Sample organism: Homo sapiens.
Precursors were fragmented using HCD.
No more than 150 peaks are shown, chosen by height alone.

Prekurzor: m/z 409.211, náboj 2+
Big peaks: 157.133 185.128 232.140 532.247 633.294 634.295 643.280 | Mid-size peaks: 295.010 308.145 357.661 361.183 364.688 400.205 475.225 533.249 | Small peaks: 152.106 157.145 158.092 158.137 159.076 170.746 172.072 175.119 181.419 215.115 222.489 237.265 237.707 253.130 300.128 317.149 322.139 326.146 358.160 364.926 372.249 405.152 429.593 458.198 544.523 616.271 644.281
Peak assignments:
175.12 → y1
232.14 → y2
361.18 → y3
475.23 → y4
532.25 → y5
633.29 → y6
317.15 → y6^2
185.13 → b2
158.09 → y1-17
215.12 → y2-17
458.20 → y4-17
616.27 → y6-17
308.15 → y6-18^2
364.69 → y7-18^2
157.13 → a2
400.21 → prec-18^2
159.08 → TG internal
172.07 → GN internal
158.14 → a2+i
533.25 → y5+i
634.30 → y6+i
What it could be: {"ALTGNEGR": "99%"}
PTMs: none | Backbone bonds with an ion: 6 of 7 | Protein's organism: Homo sapiens | Measured neutral mass: 816.407 Da